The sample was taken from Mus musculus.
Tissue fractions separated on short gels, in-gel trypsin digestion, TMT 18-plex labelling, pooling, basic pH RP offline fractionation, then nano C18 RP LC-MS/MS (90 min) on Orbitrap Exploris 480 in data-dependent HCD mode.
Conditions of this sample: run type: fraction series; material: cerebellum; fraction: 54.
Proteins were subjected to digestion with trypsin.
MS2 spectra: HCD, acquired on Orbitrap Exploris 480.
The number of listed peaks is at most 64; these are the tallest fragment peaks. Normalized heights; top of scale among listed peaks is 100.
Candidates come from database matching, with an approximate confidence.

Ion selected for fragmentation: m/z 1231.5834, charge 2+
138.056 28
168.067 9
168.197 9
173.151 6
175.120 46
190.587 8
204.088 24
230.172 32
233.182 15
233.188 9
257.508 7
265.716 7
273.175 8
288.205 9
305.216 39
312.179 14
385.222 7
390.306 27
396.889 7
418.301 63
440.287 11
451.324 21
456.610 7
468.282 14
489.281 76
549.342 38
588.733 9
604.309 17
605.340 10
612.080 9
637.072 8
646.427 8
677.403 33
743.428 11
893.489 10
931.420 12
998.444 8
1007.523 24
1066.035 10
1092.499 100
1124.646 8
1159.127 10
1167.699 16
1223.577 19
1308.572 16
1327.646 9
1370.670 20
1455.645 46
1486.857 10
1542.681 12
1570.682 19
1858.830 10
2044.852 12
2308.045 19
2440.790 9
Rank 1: [TMTpro]-IMQSQDFTDGSNTEDSNLR (0.99)
Molecular formula: C94[13C]7H161N27[15N]2O40S; Theoretical neutral mass: 2461.1352 Da; Intensity explained: 58%; Backbone bonds with an ion: 11 of 18; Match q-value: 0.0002; Protein: Early estrogen-induced gene 1 protein (Eeig1, Q78T81); Location: 341-359; Measured neutral mass: 2461.152 Da; Stretches of unproven order: S4-Q5, T8-D9, G10-E14, S16-N17
Annotated peaks: 175.120 -> y1, 288.205 -> y2, 305.216 -> intact tag, 385.222 -> y3-NH3, 390.306 -> a1, 418.301 -> b1, 489.281 -> y4, 549.342 -> b2, 604.309 -> y5, 677.403 -> b3, 931.420 -> y8-NH3, 1007.523 -> b6, 1092.499 -> y10, 1308.572 -> y12, 1370.670 -> b9, 1455.645 -> y13, 1570.682 -> y14, 2044.852 -> y18